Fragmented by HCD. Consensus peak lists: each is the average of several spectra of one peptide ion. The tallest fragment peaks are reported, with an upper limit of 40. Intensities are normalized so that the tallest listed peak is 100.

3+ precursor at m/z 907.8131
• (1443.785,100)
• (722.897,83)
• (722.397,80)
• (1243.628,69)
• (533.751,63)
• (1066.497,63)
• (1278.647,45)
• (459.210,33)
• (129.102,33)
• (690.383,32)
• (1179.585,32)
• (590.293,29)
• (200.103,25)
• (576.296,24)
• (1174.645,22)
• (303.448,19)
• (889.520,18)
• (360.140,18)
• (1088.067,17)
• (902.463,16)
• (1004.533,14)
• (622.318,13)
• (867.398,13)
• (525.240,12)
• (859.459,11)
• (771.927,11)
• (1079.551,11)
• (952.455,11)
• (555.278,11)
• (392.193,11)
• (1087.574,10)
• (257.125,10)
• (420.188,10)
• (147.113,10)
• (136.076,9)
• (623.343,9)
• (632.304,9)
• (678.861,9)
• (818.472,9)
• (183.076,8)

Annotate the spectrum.
- 1443.785: y14
- 722.897: y14 2+ isotope
- 722.397: y14 2+
- 533.751: b10 2+
- 1066.497: b10
- 1278.647: b12
- 129.102: y1-H2O
- 690.383: y6
- 1179.585: b11
- 590.293: b11 2+
- 200.103: b2
- 576.296: y5-NH3
- 1174.645: y11
- 889.520: y8
- 1088.067: y21 2+ isotope
- 1004.533: y9
- 525.240: b10-NH3 2+
- 859.459: b17 2+
- 771.927: y15 2+
- 952.455: b9
- 555.278: PTAGLD internal
- 392.193: a4
- 1087.574: y21 2+
- 257.125: b3
- 420.188: b4
- 147.113: y1
- 136.076: imm(Y)
- 623.343: y12 2+
- 632.304: PSGYNI internal
- 818.472: y7
- 183.076: b2-NH3

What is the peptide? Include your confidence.
1. AQGYKPSGYNIVPTAGLDAKPFVAEK - 0.99

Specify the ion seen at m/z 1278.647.
That peak, m/z 1278.647, is b12: the first 12 residues (AQGYKPSGYNIV), charge 1+.